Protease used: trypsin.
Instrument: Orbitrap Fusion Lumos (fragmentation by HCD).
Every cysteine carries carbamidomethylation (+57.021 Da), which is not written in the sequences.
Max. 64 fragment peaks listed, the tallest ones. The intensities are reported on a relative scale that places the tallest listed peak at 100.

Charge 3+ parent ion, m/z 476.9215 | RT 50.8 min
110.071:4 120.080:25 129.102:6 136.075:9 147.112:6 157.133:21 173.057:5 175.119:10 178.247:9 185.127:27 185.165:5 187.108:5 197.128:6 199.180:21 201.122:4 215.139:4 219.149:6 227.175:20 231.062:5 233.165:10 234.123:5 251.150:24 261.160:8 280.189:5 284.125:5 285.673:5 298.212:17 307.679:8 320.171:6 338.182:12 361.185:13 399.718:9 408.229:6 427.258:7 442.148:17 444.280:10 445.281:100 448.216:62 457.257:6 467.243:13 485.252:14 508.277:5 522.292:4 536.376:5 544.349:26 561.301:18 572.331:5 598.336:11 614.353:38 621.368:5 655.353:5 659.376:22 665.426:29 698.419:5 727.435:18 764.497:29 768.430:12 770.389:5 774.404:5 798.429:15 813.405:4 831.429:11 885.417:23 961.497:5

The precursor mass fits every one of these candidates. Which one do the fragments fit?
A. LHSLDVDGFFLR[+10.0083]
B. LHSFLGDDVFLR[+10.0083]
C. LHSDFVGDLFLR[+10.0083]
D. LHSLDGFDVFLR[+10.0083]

Answer: B
How many b and y ions match? 5 for A, 14 for B, 5 for C and 9 for D.

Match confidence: 99%
Assignments:
110.071  imm. H
120.080  imm. F
173.057  int. GD
185.127  y1
231.062  int. DD
233.165  int. FL-28
234.123  b4-18^2+
251.150  b2
261.160  int. FL
298.212  y2
320.171  b3-18
338.182  b3
445.281  y3
457.257  a4
467.243  b4-18
485.252  b4
544.349  y4
598.336  b5
655.353  b6
659.376  y5
770.389  b7
774.404  y6
831.429  y7
885.417  b8